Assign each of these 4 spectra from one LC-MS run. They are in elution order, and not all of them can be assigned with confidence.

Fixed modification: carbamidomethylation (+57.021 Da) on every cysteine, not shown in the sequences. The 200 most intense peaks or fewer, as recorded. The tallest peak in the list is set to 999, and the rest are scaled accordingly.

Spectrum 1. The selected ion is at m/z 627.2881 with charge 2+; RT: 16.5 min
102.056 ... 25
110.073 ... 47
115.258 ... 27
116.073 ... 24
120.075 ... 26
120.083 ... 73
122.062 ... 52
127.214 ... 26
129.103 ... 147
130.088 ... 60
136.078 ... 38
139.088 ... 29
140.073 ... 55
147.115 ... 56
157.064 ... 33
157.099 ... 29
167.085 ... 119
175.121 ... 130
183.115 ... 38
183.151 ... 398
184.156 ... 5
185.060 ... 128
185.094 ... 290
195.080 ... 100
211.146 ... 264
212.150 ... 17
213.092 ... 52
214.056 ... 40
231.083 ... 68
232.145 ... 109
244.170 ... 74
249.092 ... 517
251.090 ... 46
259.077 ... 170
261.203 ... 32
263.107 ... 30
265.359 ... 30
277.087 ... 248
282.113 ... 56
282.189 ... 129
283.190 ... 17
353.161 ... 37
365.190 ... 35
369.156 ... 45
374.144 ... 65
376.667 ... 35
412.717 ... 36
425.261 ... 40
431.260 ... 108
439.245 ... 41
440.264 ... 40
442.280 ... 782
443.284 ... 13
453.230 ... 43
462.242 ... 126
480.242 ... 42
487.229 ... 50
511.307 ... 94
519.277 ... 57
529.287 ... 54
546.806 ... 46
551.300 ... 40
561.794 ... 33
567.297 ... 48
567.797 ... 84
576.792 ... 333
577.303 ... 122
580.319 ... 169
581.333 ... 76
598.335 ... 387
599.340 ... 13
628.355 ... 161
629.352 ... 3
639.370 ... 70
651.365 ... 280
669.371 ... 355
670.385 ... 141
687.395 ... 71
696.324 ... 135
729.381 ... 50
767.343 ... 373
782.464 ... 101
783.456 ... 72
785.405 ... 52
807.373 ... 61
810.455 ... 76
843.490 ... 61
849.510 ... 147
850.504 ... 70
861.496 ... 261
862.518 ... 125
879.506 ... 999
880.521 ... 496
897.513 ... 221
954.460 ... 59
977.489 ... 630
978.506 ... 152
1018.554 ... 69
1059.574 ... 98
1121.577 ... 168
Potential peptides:
  M(ox)EPLASS(ph)PLGR	0.98
Ion assignments: 175.121 y1+, 232.145 y2+, 442.280 y4+, 696.324 y6+, 767.343 y7+, 977.489 y9+, 277.087 b2+, 374.144 b3+, 487.229 b4+, 425.261 y4-NH3+, 511.307 y5-H3PO4+, 598.335 y6-H3PO4+, 669.371 y7-H3PO4+, 782.464 y8-H3PO4+, 879.506 y9-H3PO4+, 440.264 y9-H3PO4++, 480.242 y9-H2O++, 259.077 b2-H2O+, 249.092 a2+, 183.151 int(PL-CO), 211.146 int(PL), 102.056 Imm-E, 184.156 int(PL-CO) isotope, 212.150 int(PL) isotope, 443.284 y4+ isotope, 599.340 y6-H3PO4+ isotope

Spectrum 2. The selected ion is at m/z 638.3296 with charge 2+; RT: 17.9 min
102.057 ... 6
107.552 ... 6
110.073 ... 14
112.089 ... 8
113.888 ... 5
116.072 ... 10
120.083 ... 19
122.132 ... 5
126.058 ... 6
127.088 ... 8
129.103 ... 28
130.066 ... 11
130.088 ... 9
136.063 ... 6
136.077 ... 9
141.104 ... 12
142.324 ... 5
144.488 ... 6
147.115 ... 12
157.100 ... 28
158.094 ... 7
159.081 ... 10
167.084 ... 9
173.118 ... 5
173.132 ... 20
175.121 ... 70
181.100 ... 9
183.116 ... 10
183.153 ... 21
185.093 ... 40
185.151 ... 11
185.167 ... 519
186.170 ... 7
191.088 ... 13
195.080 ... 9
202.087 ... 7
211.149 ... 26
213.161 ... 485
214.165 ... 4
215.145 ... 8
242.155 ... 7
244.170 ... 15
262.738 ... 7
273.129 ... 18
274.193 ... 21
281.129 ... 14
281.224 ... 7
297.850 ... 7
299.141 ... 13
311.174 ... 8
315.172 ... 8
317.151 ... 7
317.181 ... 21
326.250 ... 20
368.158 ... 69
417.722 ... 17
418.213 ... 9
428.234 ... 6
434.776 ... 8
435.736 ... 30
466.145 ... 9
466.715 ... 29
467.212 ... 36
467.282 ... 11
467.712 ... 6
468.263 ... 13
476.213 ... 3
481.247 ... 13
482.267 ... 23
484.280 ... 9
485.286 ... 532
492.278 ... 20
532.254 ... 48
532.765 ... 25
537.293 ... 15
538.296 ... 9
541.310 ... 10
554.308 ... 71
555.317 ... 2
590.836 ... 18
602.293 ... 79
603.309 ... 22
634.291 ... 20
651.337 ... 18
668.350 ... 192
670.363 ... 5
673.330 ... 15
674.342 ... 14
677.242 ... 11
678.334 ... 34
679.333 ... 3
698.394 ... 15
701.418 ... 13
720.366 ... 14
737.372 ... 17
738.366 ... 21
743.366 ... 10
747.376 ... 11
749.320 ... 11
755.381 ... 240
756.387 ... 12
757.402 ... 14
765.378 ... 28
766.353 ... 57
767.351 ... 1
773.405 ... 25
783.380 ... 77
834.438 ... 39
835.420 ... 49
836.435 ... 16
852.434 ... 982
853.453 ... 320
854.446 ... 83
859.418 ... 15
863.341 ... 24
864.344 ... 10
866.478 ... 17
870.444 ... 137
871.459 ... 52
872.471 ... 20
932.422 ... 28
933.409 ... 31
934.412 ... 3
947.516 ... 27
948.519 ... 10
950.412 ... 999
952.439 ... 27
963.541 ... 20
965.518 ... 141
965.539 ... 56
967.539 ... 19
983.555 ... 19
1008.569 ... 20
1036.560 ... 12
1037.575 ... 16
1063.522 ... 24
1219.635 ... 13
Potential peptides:
  LVLPSNS(ph)PNVR	0.99
Ion assignments: 175.121 y1+, 485.286 y4+, 950.412 y8+, 532.254 y9++, 213.161 b2+, 326.250 b3+, 158.094 y1-NH3+, 468.263 y4-NH3+, 554.308 y5-H3PO4+, 668.350 y6-H3PO4+, 755.381 y7-H3PO4+, 852.434 y8-H3PO4+, 965.518 y9-H3PO4+, 185.167 a2+, 157.100 int(PS-CO), 167.084 int(PS-H2O), 185.093 int(PS), 311.174 int(PNV), 112.089 Imm-R-NH3, 186.170 a2+ isotope, 214.165 b2+ isotope, 756.387 y7-H3PO4+ isotope

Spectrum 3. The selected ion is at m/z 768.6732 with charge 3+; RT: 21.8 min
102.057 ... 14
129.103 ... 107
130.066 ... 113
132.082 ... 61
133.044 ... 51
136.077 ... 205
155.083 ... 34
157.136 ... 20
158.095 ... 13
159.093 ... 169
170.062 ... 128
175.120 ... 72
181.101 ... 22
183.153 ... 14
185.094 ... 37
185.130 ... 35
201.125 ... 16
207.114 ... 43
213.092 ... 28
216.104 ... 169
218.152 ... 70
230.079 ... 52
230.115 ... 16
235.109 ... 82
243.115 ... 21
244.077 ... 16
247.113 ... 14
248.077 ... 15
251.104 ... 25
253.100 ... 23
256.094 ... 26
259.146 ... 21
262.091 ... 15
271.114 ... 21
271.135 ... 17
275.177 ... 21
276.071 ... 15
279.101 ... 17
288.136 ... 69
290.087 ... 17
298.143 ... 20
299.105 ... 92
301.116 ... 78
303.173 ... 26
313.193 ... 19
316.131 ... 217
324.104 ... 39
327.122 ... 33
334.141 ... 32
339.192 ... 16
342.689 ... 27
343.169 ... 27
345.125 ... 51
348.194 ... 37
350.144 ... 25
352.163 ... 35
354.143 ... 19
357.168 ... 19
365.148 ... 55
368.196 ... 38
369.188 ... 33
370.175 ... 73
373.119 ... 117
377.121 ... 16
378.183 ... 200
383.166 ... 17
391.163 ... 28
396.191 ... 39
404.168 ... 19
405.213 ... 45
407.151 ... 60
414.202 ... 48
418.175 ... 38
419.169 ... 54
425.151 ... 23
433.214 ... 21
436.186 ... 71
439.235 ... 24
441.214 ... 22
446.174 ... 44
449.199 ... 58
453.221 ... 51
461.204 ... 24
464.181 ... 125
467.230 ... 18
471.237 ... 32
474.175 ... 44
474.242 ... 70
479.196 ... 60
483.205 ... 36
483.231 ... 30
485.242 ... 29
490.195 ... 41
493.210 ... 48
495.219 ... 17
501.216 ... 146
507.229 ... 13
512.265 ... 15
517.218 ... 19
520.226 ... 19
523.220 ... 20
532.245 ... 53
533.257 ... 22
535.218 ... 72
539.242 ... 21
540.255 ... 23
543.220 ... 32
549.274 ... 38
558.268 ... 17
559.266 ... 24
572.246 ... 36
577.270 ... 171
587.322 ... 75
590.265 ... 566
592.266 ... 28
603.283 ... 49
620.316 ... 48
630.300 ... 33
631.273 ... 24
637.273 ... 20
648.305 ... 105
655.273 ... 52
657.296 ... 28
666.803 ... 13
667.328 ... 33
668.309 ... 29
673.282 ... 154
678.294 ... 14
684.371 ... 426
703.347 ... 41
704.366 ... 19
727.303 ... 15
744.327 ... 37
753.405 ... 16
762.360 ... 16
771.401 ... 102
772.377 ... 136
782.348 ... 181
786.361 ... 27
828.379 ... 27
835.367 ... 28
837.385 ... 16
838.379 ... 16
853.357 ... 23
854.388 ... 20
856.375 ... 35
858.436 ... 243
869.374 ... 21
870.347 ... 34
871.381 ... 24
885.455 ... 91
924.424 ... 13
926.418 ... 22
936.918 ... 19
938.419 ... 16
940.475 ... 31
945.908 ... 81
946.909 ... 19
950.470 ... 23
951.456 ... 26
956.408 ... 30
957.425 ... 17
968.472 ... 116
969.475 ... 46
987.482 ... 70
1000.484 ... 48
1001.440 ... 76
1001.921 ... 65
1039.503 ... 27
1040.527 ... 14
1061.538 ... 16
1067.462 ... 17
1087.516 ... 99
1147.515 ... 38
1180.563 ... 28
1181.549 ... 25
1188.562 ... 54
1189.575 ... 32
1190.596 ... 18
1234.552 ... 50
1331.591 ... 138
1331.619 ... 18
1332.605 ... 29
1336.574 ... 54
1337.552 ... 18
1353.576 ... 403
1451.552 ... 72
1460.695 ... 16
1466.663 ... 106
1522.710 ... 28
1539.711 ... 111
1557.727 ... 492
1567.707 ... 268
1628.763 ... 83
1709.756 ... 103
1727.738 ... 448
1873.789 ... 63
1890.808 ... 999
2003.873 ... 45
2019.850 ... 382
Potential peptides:
  GGDYALAPGS(ph)QTSDLSLPDCKA picked at isotope +1	0.90
Ion assignments: 218.152 y2+, 378.183 y3+, 493.210 y4+, 247.113 y4++, 590.265 y5+, 703.347 y6+, 230.079 b3+, 464.181 b5+, 577.270 b6+, 648.305 b7+, 201.125 y2-NH3+, 343.169 y6-H2O++, 772.377 y7-H2O+, 885.455 y8-H2O+, 1000.484 y9-H2O+, 1087.516 y10-H2O+, 1188.562 y11-H2O+, 1460.695 y14-H3PO4+, 1557.727 y15-H3PO4+, 1628.763 y16-H3PO4+, 446.174 b5-H2O+, 630.300 b7-H2O+, 436.186 a5+, 549.274 a6+, 348.194 int(YAL), 373.119 int(PDC), 501.216 int(PDCK), 133.044 Imm-C(cam), 136.077 Imm-Y, 1189.575 y11-H2O+ isotope

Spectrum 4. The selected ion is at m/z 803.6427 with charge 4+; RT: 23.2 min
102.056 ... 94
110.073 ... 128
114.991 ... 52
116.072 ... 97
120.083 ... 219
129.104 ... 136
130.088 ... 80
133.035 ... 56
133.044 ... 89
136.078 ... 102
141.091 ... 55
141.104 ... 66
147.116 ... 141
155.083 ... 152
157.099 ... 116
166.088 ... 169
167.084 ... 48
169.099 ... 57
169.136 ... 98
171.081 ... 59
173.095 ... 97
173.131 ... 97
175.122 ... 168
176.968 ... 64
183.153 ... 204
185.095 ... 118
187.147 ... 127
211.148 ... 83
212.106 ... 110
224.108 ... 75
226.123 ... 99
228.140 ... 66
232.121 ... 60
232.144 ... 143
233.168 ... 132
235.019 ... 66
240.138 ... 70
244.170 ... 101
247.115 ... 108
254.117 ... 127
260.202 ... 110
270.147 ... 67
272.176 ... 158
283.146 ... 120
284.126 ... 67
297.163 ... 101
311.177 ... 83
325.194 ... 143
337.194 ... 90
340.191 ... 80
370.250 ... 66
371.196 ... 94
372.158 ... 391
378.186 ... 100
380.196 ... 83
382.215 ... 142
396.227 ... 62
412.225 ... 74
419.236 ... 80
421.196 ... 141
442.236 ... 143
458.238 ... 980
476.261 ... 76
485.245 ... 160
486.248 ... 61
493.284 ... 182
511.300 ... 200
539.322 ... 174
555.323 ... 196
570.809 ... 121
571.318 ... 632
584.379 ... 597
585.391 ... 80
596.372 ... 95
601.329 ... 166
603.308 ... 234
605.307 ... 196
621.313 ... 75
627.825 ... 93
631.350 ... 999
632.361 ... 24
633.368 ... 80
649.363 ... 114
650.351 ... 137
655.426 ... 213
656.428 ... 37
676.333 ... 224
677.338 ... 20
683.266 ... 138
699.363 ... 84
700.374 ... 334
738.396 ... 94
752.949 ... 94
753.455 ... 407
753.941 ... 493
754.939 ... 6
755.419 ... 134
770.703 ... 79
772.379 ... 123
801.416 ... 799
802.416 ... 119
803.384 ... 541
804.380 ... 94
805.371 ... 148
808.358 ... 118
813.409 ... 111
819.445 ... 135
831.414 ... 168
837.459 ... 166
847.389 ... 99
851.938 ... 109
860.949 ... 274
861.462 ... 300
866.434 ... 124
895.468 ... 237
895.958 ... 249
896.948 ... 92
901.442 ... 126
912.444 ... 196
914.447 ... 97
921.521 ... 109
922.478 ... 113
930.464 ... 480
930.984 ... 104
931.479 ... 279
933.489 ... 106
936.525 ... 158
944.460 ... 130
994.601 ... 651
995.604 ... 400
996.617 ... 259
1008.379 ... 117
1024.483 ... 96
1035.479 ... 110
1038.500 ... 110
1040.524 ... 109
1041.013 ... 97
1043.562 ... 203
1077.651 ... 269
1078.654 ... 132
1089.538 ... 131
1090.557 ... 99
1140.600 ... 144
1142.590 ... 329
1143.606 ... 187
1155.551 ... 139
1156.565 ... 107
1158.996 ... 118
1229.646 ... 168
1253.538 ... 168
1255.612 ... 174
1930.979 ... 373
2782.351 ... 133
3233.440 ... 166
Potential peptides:
  APTTALPQGVVM(ox)AAS(ph)PGSLHSPQQLAEEATR	0.70
  APTTALPQGVVM(ox)AASPGS(ph)LHSPQQLAEEATR	0.10
Localization is not certain.
Ion assignments (best match): 175.122 y1+, 476.261 y4+, 605.307 y5+, 676.333 y6+, 1142.590 y10+, 1229.646 y11+, 860.949 y16++, 944.460 y17++, 169.099 b2+, 270.147 b3+, 371.196 b4+, 442.236 b5+, 555.323 b6+, 837.459 b9+, 936.525 b10+, 458.238 y4-H2O+, 772.379 y7-NH3+, 851.938 y16-H2O++, 895.468 y17-H3PO4++, 930.984 y18-H3PO4++, 1089.538 y21-H3PO4++, 819.445 b9-H2O+, 141.104 a2+, 102.056 Imm-E, 110.073 Imm-H, 677.338 y6+ isotope

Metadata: The specimen is from Mus musculus. Sample details: strain: D10.G4.1 T cell line; material: CD4+ T cells; time: 10 min; medium: RPMI 1640 with 10% fetal bovine serum and IL-2; extract: Fe-NTA phosphopeptide enrichment of tryptic digest. Protein digestion was performed with trypsin. Instrument for these spectra: Q Exactive HF.